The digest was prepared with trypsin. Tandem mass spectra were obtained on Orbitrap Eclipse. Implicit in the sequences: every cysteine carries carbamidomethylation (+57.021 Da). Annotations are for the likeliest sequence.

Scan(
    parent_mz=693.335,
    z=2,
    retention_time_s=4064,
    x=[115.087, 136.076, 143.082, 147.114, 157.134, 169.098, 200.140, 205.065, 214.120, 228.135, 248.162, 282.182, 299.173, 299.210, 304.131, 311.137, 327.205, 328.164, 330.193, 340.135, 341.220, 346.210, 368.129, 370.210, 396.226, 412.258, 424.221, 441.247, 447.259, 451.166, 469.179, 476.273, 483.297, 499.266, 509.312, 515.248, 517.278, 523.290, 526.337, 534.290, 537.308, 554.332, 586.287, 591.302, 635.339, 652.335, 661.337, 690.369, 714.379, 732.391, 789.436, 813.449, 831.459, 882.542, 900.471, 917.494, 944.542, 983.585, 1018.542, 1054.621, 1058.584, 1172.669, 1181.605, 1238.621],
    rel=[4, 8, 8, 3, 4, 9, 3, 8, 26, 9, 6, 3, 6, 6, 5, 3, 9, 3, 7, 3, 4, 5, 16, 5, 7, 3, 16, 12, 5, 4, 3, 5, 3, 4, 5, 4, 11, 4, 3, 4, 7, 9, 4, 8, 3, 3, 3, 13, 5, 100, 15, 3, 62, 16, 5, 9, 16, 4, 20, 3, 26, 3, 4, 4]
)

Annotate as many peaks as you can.
147.114: y1 | 248.162: y2 | 476.273: y4 | 591.302: y5 | 690.369: y6 | 789.436: y7 | 917.494: y8 | 1018.542: y9 | 1181.605: y10 | 1238.621: y11 | 205.065: b2 | 368.129: b3 | 469.179: b4 | 900.471: y8-NH3 | 304.131: b3-CH4SO | 451.166: b4-H2O | 340.135: a3 | 661.337: parent-CH4SO(2+) | 136.076: immonium Y

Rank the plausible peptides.
M[+15.9949]GYTQVVDEVTK, very strong, 99%
Looks chimeric with: AAALNIVPTSTGAAK (2+, m/z 692.89): 143.082: b2 | 214.120: b3 | 327.205: b4 | 346.210: y4 | 441.247: b5 | 447.259: y5 | 534.290: y6 | 554.332: b6 | 635.339: y7 | 732.391: y8 | 831.459: y9 | 944.542: y10 | 1058.584: y11